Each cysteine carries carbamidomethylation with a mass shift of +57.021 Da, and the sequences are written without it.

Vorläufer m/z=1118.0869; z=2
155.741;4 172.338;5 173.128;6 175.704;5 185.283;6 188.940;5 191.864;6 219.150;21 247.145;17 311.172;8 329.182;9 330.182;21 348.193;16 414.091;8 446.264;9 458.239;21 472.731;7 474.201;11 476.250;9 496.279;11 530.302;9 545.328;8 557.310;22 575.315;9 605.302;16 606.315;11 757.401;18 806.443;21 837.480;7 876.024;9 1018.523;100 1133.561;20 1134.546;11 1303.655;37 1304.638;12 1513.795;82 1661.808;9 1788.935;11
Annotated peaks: 446.264 y4+; 545.328 y5+; 806.443 y7+; 1018.523 y9+; 1133.561 y10+; 1303.655 y12+; 1513.795 y14+; 757.401 y14++; 1788.935 y17+; 247.145 b2+; 348.193 b3+; 575.315 b6+; 330.182 b3-H2O+; 557.310 b6-H2O+; 219.150 a2+; 329.182 internal TVGA; 474.201 internal PDNF; 496.279 internal PIGID
Top hit: FVTVGAFPIGIDPDNFVEGLK (prob. 0.99)
Chemical formula: C106H159N23O30; Theoretical neutral mass: 2234.1623 Da; Precursor error: -1.4 ppm; Explained intensity: 72%; Organism: Gibberella zeae; Residues whose order the peaks leave open: F1-V2, G5-A6, P8-I9, G10-I11, P13-D14, N15-F16, E18-K21

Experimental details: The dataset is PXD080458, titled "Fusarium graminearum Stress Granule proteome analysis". Sample from Fusarium graminearum. Peptides were produced with trypsin as the protease. Instrument of acquisition: Q Exactive.